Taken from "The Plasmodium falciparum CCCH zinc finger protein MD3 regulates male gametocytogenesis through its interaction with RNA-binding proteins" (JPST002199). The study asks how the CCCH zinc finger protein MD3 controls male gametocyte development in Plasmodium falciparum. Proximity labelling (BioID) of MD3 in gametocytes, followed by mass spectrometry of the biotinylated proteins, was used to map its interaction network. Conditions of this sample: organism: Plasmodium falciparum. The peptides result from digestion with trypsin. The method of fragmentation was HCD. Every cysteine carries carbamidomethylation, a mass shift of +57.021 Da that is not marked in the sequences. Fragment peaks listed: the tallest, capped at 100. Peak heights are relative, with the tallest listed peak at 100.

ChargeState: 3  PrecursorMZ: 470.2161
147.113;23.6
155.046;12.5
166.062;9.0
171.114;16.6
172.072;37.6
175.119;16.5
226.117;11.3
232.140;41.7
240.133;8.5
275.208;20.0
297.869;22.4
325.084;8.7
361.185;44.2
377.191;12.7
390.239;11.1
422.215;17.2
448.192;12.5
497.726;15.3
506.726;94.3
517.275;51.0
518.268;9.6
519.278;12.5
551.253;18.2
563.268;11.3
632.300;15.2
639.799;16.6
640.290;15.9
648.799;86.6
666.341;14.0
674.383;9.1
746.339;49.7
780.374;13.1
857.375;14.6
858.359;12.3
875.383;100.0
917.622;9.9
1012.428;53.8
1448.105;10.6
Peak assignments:
| m/z | ion |
|---|---|
| 147.113 | y1 |
| 155.046 | b2-NH3 |
| 172.072 | b2 |
| 275.208 | y2 |
| 390.239 | y3 |
| 519.278 | y4 |
| 666.341 | y5 |
Candidate: GNDNEVNFEDKK, 99%
Calculated monoisotopic mass: 1407.6266 Da | Measured neutral mass: 1407.626 Da